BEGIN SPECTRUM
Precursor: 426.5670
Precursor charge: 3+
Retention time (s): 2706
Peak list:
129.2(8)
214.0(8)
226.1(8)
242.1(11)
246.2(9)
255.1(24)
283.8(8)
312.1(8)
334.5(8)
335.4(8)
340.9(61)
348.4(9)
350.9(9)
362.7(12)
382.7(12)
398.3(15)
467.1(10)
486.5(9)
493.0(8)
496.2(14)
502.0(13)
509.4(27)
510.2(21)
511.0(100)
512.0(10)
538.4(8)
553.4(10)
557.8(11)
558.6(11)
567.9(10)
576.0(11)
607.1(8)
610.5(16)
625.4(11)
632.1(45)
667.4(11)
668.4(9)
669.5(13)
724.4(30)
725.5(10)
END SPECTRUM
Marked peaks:
y(4): 496.2
y(5): 553.4
y(6): 610.5
y(7): 667.4
y(8): 724.4
y(8)^2: 362.7
y(11)^2: 511.0
y(1)-H2O or b(2)^2: 129.2
Match: KKPSIGGGGFSDK
Conf.: 0.99
Modified residues: none | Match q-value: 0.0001 | Protein match: CD99 antigen-like protein 2 (CD99L2, A1A4K1) | Location: 91-103 | Species: Bos taurus

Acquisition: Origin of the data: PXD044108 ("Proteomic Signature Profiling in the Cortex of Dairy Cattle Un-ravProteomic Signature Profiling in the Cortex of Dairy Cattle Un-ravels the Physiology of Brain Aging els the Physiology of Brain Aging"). Organism of origin: Bos taurus. Peptides were produced with trypsin as the protease. Instrument = LTQ Orbitrap; fragmentation = CID. MS2 resolution: low (0.5 m/z tolerance).